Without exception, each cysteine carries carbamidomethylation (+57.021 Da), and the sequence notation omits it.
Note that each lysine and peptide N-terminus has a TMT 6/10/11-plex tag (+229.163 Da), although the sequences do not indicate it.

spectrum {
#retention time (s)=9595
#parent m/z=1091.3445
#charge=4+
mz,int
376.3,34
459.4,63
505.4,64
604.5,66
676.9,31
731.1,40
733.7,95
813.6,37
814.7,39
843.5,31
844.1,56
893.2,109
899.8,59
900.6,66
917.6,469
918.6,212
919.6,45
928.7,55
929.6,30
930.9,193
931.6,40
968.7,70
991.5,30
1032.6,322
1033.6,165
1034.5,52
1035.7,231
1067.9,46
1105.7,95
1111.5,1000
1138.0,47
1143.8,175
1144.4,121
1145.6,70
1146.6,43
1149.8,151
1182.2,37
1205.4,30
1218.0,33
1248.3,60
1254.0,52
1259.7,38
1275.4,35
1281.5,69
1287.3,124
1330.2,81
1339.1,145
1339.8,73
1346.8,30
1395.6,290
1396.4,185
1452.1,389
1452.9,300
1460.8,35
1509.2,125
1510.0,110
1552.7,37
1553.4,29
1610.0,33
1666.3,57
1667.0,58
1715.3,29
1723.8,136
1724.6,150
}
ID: SLGNVIDPLDVIYGISLQGLHNQLLNSNLDPSEVEK
Est. probability: 99%
Alternative assignments: n/a
PTMs: only the fixed ones
Calculated monoisotopic mass: 4361.3524 Da
Precursor error: -0.8 ppm
Protein's organism: Homo sapiens
Measured neutral mass: 4361.349 Da
Residues the ladder does not order: S1-I6, P8-H21, N22-Q23, N28-L29, P31-E33
Peak annotations: 376.3 y1; 505.4 y2; 604.5 y3; 731.1 y11 2+; 733.7 y4 or b12 2+; 813.6 b6; 917.6 y6; 918.6 y6 isotope; 928.7 b7; 929.6 b7 isotope; 1032.6 y7; 1033.6 y7 isotope; 1218.0 b21 2+; 1259.7 y9; 1339.1 b23 2+; 1346.8 y10; 1395.6 b24 2+; 1452.1 b25 2+; 1460.8 y11; 1509.2 b26 2+; 1552.7 b27 2+; 1666.3 b29 2+; 1723.8 b30 2+

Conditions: Sample from Homo sapiens. For digestion, trypsin was used. Mass spectrometer Orbitrap Fusion Lumos, fragmentation CID. Fragments were measured at unit resolution, so match them within 0.5 m/z.